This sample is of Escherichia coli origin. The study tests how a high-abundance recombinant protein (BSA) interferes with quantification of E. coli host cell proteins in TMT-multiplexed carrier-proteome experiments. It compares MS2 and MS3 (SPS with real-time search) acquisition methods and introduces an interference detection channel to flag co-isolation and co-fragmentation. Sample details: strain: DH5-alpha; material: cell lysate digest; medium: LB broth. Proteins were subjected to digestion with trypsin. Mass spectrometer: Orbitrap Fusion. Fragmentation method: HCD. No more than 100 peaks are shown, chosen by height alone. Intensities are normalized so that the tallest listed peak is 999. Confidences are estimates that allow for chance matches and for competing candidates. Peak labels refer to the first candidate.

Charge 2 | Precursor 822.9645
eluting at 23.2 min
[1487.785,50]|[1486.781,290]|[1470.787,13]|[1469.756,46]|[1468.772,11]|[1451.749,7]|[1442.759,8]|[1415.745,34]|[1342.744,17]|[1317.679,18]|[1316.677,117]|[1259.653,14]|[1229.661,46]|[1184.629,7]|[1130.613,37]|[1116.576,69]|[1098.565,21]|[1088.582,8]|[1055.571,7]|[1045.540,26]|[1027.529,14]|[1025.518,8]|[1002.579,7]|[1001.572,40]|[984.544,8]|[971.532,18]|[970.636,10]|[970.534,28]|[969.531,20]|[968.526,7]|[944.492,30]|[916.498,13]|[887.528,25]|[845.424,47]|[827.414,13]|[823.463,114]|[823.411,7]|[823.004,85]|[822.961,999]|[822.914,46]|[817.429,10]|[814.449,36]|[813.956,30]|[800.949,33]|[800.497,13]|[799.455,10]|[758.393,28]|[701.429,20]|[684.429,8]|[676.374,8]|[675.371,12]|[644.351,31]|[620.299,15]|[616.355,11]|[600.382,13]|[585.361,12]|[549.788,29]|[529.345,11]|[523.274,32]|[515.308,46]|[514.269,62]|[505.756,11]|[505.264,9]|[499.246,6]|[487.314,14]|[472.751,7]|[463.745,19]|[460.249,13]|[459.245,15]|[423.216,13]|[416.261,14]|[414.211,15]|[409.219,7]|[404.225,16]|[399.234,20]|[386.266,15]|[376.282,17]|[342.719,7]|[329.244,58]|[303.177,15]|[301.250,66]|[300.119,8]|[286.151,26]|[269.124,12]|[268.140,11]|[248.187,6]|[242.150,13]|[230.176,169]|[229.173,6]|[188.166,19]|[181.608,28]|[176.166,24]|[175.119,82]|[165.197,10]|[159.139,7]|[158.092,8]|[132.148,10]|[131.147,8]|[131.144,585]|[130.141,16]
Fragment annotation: 130.14 reporter ion, 131.14 reporter ion, 131.15 reporter ion, 132.15 reporter ion isotope, 158.09 y1-NH3, 175.12 y1, 242.15 int(IQ), 286.15 y2-NH3, 301.25 a1, 303.18 y2, 329.24 b1, 386.27 b2, 399.23 y3-NH3, 416.26 y3, 487.31 a3, 515.31 b3, 529.35 y4, 600.38 y5, 644.35 b4, 701.43 y6, 758.39 b5, 800.50 y7, 813.96 parent-H2O^2+, 814.45 parent-NH3^2+, 817.43 a6, 822.96 parent^2+, 823.46 parent^2+ isotope, 827.41 b6-H2O, 845.42 b6, 887.53 y8, 916.50 a7, 944.49 b7, 984.54 y9-NH3, 1001.57 y9, 1002.58 y9 isotope, 1027.53 b8-H2O, 1045.54 b8, 1088.58 a9, 1098.57 b9-H2O, 1116.58 b9, 1130.61 y10, 1229.66 b10, 1259.65 y11, 1316.68 y12, 1317.68 y12 isotope, 1342.74 b11, 1470.79 b12
Proposed sequence: (+229.16)-VGEENSVTAIIQR
Chance of being right: 0.99
Modifications: a TMT 6/10/11-plex tag on the N-terminus | Formula: C67[13C]4H122N19[15N]O24 | Theoretical neutral mass: 1643.9045 Da | Mass error: +6.0 ppm | Matched intensity: 68% | Backbone bonds with an ion: 12 of 12 | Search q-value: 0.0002 | Organism: Escherichia coli | Stretches of unproven order: none